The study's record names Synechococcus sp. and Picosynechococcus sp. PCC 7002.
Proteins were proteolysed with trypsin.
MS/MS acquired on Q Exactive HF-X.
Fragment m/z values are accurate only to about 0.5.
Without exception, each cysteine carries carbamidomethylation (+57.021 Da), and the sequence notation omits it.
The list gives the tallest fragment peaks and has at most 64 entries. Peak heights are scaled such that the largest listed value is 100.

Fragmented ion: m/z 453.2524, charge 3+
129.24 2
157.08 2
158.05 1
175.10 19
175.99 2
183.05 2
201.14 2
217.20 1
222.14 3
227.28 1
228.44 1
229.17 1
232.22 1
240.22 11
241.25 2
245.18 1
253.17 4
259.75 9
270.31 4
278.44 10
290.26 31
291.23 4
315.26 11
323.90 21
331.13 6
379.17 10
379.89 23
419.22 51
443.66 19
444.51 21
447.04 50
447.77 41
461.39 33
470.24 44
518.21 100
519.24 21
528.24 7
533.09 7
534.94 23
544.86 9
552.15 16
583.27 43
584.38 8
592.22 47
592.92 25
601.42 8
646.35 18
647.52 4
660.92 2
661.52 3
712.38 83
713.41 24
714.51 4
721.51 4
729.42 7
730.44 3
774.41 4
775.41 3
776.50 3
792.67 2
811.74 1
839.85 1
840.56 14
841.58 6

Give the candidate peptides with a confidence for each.
* LREALEKVEDR	very strong

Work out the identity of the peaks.
y1 = 175.10, y2 = 290.26, y3 = 419.22, y4 = 518.21, y4 2+ = 259.75, y5 = 646.35, y5 2+ = 323.90, y9 2+ = 544.86, b2 = 270.31, b6 = 712.38, b7 = 840.56, b9 2+ = 534.94, b10 2+ = 592.22, y1-H2O = 157.08, y6-H2O 2+ = 379.17, b2-NH3 = 253.17, b8-H2O 2+ = 461.39, b4 or b8 2+ = 470.24, b5 or b10-H2O 2+ = 583.27, y4 13C = 519.24, y5 13C = 647.52, b6 13C = 713.41, b7 13C = 841.58

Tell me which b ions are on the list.
b2, b6, b7, b9 and b10.

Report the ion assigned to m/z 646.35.
It is y5 at m/z 646.35: the last 5 residues (KVEDR), charge 1+.